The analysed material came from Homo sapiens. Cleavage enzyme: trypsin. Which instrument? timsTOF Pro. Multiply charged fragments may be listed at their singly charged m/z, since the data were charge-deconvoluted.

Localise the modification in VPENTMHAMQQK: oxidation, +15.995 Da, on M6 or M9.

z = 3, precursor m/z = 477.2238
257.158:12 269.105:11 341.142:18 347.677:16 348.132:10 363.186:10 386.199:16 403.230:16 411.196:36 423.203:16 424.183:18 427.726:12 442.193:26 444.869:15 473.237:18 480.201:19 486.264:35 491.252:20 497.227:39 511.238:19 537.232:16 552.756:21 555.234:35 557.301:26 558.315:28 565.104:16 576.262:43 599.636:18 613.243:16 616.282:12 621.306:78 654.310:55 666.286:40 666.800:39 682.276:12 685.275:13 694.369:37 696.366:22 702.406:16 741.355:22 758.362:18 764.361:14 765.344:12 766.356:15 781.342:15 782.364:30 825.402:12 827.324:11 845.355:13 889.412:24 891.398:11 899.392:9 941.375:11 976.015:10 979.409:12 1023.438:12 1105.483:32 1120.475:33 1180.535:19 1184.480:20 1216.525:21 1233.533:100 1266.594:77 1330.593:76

The modification lies on M9, hence VPENTMHAM[Oxidation]QQK. Localization to M9 is in line with y5 at 621.306 and y6 at 758.362; localization to M6 is not.

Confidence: 99%
Ion assignments: 386.199 is y3-17, 403.230 is y3, 442.193 is internal PENT, 552.756 is y9(2+), 621.306 is y5, 694.369 is y6-64, 758.362 is y6, 825.402 is y7-64, 889.412 is y7, 1216.525 is y10-17, 1233.533 is y10, 1266.594 is y11-64, 1330.593 is y11